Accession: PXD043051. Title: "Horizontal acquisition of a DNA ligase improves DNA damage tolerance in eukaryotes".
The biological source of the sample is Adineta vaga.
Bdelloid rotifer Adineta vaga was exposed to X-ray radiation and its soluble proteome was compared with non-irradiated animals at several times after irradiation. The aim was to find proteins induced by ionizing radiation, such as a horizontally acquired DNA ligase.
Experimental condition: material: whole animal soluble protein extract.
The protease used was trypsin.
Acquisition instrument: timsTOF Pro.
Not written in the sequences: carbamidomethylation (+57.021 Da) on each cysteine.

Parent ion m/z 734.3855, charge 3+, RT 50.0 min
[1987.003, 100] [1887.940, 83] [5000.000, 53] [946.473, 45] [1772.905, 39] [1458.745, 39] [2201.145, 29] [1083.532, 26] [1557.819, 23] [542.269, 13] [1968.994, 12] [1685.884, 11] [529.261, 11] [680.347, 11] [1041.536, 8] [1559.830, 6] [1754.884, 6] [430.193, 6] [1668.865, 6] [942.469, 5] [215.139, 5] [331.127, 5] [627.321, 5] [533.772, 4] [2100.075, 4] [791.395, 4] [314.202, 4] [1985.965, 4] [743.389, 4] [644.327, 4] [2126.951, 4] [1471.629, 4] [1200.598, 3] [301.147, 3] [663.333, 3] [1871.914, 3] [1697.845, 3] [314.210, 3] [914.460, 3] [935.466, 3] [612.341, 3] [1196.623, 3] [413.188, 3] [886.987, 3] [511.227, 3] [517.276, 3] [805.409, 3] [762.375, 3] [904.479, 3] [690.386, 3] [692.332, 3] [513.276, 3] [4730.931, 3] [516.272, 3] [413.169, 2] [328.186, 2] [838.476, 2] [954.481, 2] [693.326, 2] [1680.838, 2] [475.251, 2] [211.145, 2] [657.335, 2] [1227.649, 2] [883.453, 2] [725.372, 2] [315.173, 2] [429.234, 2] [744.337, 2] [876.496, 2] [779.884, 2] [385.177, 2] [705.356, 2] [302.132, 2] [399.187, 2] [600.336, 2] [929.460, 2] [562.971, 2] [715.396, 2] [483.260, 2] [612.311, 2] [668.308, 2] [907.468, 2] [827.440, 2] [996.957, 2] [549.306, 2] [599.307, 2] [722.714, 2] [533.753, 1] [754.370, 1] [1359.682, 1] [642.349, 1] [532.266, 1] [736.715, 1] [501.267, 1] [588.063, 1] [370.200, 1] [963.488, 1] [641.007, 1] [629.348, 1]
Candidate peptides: {"TLVDSQVVYIHPSSSIYHR": "99%"}
Formula: C99H153N27O30
Theoretical neutral mass: 2200.1277 Da
Intensity explained: 69%
Bond coverage: 11 of 18
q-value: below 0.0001
Measured neutral mass: 2200.135 Da
Annotation: 215.139 b2, 314.210 b3, 328.186 internal LVD, 331.127 internal DSQ, 429.234 b4, 430.193 internal VDSQ, 516.272 b5, 533.753 y9-NH3++, 542.269 y9++, 644.327 b6, 657.335 y5-H2O, 680.347 y11++, 715.396 a7, 725.372 b7-H2O, 743.389 b7, 929.460 y8-NH3, 935.466 y16-H2O++, 946.473 y8, 1041.536 y18-H2O++, 1083.532 y9, 1196.623 y10, 1359.682 y11, 1458.745 y12, 1557.819 y13, 1668.865 y14-NH3, 1685.884 y14, 1754.884 y15-H2O, 1772.905 y15, 1887.940 y16, 1968.994 y17-H2O, 1987.003 y17, 2100.075 y18, 2201.145 precursor